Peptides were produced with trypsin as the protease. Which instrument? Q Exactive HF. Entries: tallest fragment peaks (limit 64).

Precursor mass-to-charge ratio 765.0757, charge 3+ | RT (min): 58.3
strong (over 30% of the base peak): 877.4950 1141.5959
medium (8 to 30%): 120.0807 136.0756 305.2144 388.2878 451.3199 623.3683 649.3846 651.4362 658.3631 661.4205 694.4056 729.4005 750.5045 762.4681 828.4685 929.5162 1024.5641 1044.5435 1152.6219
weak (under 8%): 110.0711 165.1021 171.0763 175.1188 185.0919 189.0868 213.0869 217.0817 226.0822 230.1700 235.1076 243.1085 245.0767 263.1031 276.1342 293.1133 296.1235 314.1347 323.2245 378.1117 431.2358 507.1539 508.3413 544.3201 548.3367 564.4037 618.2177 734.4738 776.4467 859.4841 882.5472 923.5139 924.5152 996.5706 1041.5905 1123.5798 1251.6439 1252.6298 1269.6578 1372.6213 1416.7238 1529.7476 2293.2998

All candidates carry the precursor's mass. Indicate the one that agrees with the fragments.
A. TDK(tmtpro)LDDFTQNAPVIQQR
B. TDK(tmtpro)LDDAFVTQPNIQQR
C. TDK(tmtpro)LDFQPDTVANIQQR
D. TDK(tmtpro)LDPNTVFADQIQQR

It's C: TDK(tmtpro)LDFQPDTVANIQQR.

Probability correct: 99%
Marked peaks: 175.1188 y(1), 431.2358 y(3), 544.3201 y(4), 658.3631 y(5), 729.4005 y(6), 828.4685 y(7), 929.5162 y(8), 1044.5435 y(9), 1141.5959 y(10), 1269.6578 y(11), 1416.7238 y(12), 217.0817 b(2), 649.3846 b(3), 762.4681 b(4), 877.4950 b(5), 1024.5641 b(6), 1152.6219 b(7), 1123.5798 y(10)-H2O, 1251.6439 y(11)-H2O, 1252.6298 y(11)-NH3, 859.4841 b(5)-H2O, 189.0868 a(2), 734.4738 a(4), 996.5706 a(6), 185.0919 PD-CO internal, 213.0869 PD internal, 235.1076 DF-CO internal, 263.1031 DF internal, 276.1342 FQ internal, 296.1235 PDT-H2O internal, 314.1347 PDT internal, 548.3367 DK(tmtpro) internal, 661.4205 DK(tmtpro)L internal, 776.4467 DK(tmtpro)LD internal, 120.0807 imm. F, 305.2144 whole tag